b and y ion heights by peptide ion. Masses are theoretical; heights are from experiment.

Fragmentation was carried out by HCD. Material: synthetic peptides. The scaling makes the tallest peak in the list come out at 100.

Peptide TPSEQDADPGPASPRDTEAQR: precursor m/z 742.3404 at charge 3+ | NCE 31
175.119 ... 2 [y1]
199.108 ... 5 [b2]
286.140 ... 2 [b3]
374.215 ... 1 [y3]
415.182 ... 4 [b4]
486.746 ... 1 [y8++]
530.263 ... 1 [y9++]
543.241 ... 2 [b5]
604.305 ... 2 [y5]
614.307 ... 2 [y11++]
642.818 ... 2 [y12++]
658.268 ... 3 [b6]
691.345 ... 100 [y13++]
748.858 ... 5 [y14++]
784.377 ... 7 [y15++]
841.890 ... 9 [y16++]
844.332 ... 8 [b8]
905.919 ... 7 [y17++]
926.403 ... 1 [b18++]
961.922 ... 1 [b19++]
970.441 ... 4 [y18++]
1013.957 ... 9 [y19++]
1062.483 ... 1 [y20++]

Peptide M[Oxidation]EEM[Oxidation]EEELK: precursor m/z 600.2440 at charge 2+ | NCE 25
147.113 ... 46 [y1]
260.197 ... 54 [y2]
277.085 ... 63 [b2]
389.239 ... 24 [y3]
397.684 ... 1 [y6++]
406.128 ... 34 [b3]
462.205 ... 10 [y7++]
518.282 ... 23 [y4]
526.726 ... 5 [y8++]
553.163 ... 13 [b4]
647.325 ... 27 [y5]
682.206 ... 10 [b5]
794.360 ... 56 [y6]
811.248 ... 11 [b6]
923.403 ... 100 [y7]
940.291 ... 25 [b7]
1052.445 ... 23 [y8]
1053.375 ... 17 [b8]

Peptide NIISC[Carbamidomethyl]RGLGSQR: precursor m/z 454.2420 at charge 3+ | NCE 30
175.119 ... 5 [y1]
228.134 ... 7 [b2]
303.178 ... 1 [y2]
341.218 ... 1 [b3]
387.222 ... 1 [y7++]
390.210 ... 1 [y3]
447.231 ... 4 [y4]
467.238 ... 3 [y8++]
510.754 ... 39 [y9++]
560.315 ... 1 [y5]
567.296 ... 100 [y10++]
617.337 ... 3 [y6]
623.838 ... 3 [y11++]

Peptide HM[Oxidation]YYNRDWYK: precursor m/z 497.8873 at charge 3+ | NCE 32
147.113 ... 100 [y1]
285.102 ... 29 [b2]
310.176 ... 33 [y2]
441.190 ... 4 [b6++]
448.165 ... 9 [b3]
496.255 ... 24 [y3]
498.703 ... 73 [b7++]
522.749 ... 11 [y7++]
591.743 ... 38 [b8++]
604.280 ... 38 [y8++]
611.282 ... 4 [y4]
673.275 ... 12 [b9++]
677.798 ... 17 [y9++]
767.383 ... 3 [y5]
881.426 ... 9 [y6]
996.399 ... 4 [b7]
1044.490 ... 8 [y7]
1182.479 ... 4 [b8]
1207.553 ... 1 [y8]

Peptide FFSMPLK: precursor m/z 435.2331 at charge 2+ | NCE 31
147.113 ... 23 [y1]
260.197 ... 8 [y2]
295.144 ... 8 [b2]
357.250 ... 100 [y3]
361.699 ... 1 [y6++]
382.176 ... 4 [b3]
488.290 ... 10 [y4]
575.322 ... 55 [y5]
722.391 ... 37 [y6]

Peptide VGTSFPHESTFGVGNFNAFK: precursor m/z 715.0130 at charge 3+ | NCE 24
147.113 ... 7 [y1]
157.097 ... 21 [b2]
240.134 ... 2 [y4++]
258.145 ... 11 [b3]
294.181 ... 10 [y2]
345.177 ... 2 [b4]
365.218 ... 5 [y3]
370.690 ... 1 [y6++]
399.201 ... 3 [y7++]
448.735 ... 10 [y8++]
477.246 ... 7 [y9++]
479.261 ... 7 [y4]
492.245 ... 4 [b5]
522.243 ... 3 [b10++]
550.780 ... 11 [y10++]
595.777 ... 3 [b11++]
624.288 ... 13 [b12++]
626.330 ... 11 [y5]
673.822 ... 3 [b13++]
702.333 ... 3 [b14++]
709.341 ... 49 [y13++]
726.357 ... 2 [b7]
740.373 ... 17 [y6]
759.355 ... 2 [b15++]
777.870 ... 6 [y14++]
797.394 ... 100 [y7]
826.397 ... 32 [y15++]
855.400 ... 3 [b8]
896.462 ... 12 [y8]
899.931 ... 11 [y16++]
925.429 ... 2 [b18++]
942.432 ... 2 [b9]
943.447 ... 16 [y17++]
953.484 ... 39 [y9]
993.971 ... 22 [y18++]
1022.482 ... 41 [y19++]
1043.479 ... 7 [b10]
1100.552 ... 8 [y10]
1190.548 ... 5 [b11]
1201.600 ... 4 [y11]
1247.569 ... 17 [b12]
1288.632 ... 3 [y12]
1346.638 ... 1 [b13]
1417.675 ... 2 [y13]

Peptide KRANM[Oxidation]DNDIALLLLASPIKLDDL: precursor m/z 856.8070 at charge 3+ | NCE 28
132.102 ... 25 [y1]
247.129 ... 21 [y2]
537.753 ... 12 [b9++]
573.272 ... 23 [b10++]
603.335 ... 21 [y5]
629.814 ... 70 [b11++]
686.356 ... 100 [b12++]
742.898 ... 87 [b13++]
799.440 ... 49 [b14++]
813.472 ... 48 [y7]
834.959 ... 30 [b15++]
878.475 ... 19 [b16++]
900.504 ... 40 [y8]
971.541 ... 32 [y9]
983.543 ... 9 [b18++]
1084.625 ... 22 [y10]
1104.133 ... 10 [b20++]
1145.537 ... 10 [b10]
1161.646 ... 23 [b21++]
1197.709 ... 9 [y11]
1219.160 ... 12 [b22++]